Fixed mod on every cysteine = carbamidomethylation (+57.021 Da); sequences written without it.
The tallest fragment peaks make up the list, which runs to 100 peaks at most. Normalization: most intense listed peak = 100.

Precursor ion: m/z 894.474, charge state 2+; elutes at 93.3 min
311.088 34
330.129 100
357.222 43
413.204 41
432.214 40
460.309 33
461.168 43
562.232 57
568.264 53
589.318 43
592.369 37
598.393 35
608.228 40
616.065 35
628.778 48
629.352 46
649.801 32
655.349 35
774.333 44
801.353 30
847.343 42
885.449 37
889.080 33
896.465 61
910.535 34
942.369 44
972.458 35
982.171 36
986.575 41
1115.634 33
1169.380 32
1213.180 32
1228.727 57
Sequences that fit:
  DVDMVIEAVIENISLK, 0.90
Modified residues: none
Theoretical neutral mass: 1786.9387 Da
Peak labels:
460.309  y4
986.575  y9
1115.634  y10
1228.727  y11
330.129  b3
461.168  b4
972.458  b9
885.449  p-H2O^2+

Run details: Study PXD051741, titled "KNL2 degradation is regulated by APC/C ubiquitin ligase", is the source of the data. Source organism: Arabidopsis thaliana. Experimental condition: extract: IgG bead affinity purification, in-gel tryptic digest. The proteins underwent trypsin digestion. The experiment used maXis as its mass spectrometer.